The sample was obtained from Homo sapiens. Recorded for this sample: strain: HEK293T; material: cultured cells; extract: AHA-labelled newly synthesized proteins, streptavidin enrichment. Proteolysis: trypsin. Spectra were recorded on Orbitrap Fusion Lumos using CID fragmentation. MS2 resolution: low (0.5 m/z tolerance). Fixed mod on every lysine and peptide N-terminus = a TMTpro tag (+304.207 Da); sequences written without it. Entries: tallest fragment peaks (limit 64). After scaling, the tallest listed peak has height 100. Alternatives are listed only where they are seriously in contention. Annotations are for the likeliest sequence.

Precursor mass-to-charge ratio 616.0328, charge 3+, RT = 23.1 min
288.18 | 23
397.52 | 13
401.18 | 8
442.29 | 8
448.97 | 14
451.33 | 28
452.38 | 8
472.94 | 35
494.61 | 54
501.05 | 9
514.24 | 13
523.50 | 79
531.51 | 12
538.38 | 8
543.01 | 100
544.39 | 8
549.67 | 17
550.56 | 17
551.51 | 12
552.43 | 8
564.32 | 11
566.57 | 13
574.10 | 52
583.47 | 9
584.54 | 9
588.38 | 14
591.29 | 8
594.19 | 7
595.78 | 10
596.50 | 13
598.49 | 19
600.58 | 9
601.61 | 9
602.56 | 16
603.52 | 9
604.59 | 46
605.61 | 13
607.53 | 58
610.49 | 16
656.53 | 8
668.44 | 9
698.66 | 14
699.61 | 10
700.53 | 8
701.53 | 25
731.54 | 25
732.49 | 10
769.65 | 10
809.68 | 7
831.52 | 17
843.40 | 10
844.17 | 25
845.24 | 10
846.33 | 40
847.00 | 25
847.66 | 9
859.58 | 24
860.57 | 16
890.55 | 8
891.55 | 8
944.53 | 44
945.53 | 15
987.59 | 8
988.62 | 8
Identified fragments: 288.18 -> y2 | 442.29 -> y4 | 656.53 -> y6 | 397.52 -> y7++ | 890.55 -> y8 | 987.59 -> y9 | 494.61 -> y9++ | 531.51 -> b2 | 602.56 -> b3 | 731.54 -> b4 | 859.58 -> b5 | 584.54 -> b3-H2O | 732.49 -> b4 iso1 | 860.57 -> b5 iso1
Putative peptide: LIAEQPPHLTPGIR (very high, 99%)
PTMs: only the fixed ones; Calculated mass: 1845.0797 Da; Error: -1.7 ppm; Explained intensity: 20%; Neutral mass: 1845.077 Da